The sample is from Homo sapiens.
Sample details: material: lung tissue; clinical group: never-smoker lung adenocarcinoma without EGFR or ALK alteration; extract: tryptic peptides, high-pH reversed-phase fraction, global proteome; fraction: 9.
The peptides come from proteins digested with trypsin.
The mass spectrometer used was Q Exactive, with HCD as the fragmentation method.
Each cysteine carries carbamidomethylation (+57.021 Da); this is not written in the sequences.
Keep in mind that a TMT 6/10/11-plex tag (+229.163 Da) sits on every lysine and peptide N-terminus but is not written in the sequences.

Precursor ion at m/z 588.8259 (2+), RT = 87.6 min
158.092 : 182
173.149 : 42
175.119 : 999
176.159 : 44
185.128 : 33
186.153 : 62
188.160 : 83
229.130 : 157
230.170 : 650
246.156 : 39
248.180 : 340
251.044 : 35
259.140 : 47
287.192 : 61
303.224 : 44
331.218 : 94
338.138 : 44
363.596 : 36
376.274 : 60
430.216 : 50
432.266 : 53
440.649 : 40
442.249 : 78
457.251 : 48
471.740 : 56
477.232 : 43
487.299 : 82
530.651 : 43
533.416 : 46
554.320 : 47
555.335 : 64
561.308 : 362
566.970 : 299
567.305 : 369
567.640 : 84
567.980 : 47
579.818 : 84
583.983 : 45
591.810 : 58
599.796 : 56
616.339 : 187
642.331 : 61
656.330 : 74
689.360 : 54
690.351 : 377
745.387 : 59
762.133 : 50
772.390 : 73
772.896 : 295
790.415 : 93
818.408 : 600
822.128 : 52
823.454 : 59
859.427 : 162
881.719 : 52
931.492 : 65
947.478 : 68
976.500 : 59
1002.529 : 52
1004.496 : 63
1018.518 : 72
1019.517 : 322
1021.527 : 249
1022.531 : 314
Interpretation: TTQ(deam)EQLAR
Probability: 0.99
Mods: deamidation on Q3
Molecular formula: C46[13C]4H86N13[15N]O18
Monoisotopic mass: 1175.6349 Da
Error: +2.0 ppm
Cleavages seen: 7 of 7
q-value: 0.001
Protein match: Ribosome-binding protein 1 (RRBP1, Q9P2E9)
Order taken from the database: none
What each peak is:
175.12,y1
246.16,y2
487.30,y4
616.34,y5
745.39,y6
331.22,b1
432.27,b2
561.31,b3
690.35,b4
818.41,b5
931.49,b6
1002.53,b7
158.09,y1-NH3
229.13,y2-NH3
303.22,a1
790.42,a5
579.82,prec-H2O++
230.17,whole tag